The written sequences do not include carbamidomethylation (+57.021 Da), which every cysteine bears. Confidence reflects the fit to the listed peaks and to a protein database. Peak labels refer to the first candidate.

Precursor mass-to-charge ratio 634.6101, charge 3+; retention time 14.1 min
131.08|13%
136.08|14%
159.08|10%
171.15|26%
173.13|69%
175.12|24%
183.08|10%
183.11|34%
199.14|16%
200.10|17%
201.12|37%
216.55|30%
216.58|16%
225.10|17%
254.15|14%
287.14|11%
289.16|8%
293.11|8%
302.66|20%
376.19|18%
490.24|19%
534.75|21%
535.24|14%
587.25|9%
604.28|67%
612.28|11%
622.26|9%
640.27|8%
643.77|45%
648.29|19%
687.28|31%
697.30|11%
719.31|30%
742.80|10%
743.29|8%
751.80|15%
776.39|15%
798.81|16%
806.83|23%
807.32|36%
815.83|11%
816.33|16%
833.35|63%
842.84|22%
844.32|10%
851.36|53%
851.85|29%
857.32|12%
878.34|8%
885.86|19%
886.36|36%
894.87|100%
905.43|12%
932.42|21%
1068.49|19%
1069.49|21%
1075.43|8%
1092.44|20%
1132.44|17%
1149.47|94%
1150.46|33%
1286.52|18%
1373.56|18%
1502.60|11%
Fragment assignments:
175.12,y1 +R
289.16,y2 +N
376.19,y3 +S
490.24,y4 +N
604.28,y5 +N
719.31,y6 +D
833.35,y7 +N
932.42,y8 +V
1092.44,y9 +C
1149.47,y10 +G
1286.52,y11 +H
643.77,y11^2+
1373.56,y12 +S
687.28,y12^2+
1502.60,y13 +E
751.80,y13^2+
815.83,y14^2+ +Q
851.36,y15^2+ +A
894.87,y16^2+ +S
201.12,b2 +IS
1069.49,b10
535.24,b10^2+
587.25,y5-NH3
816.33,y7-NH3
1075.43,y9-NH3
1132.44,y10-NH3
742.80,y13-H2O^2+
743.29,y13-NH3^2+
806.83,y14-H2O^2+
842.84,y15-NH3^2+
885.86,y16-H2O^2+
886.36,y16-NH3^2+
183.11,b2-H2O
254.15,b3-H2O
798.81,b15-NH3^2+
173.13,a2
131.08,internal-SA-CO
159.08,internal-SA
200.10,internal-AQ
225.10,internal-SH
287.14,internal-SAQ
Putative peptide: ISAQESHGCVNDNNSNR
Posterior probability: 0.99
Other candidates: nothing close
Mods: only the fixed ones; Elemental formula: C72H116N28O31S; Theoretical neutral mass: 1900.8082 Da; Precursor error: +0.1 ppm; Intensity explained: 74%; Bond coverage: 16 of 16; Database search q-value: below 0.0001; Neutral mass: 1900.808 Da

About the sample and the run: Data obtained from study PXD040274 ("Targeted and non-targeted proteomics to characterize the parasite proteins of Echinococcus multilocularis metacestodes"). The sample material stems from Echinococcus multilocularis. Experimental condition: material: metacestode vesicle tissue; method: nanoLC C18, Q Exactive, data-dependent label-free. The proteins underwent trypsin digestion. For these spectra the fragmentation method was HCD.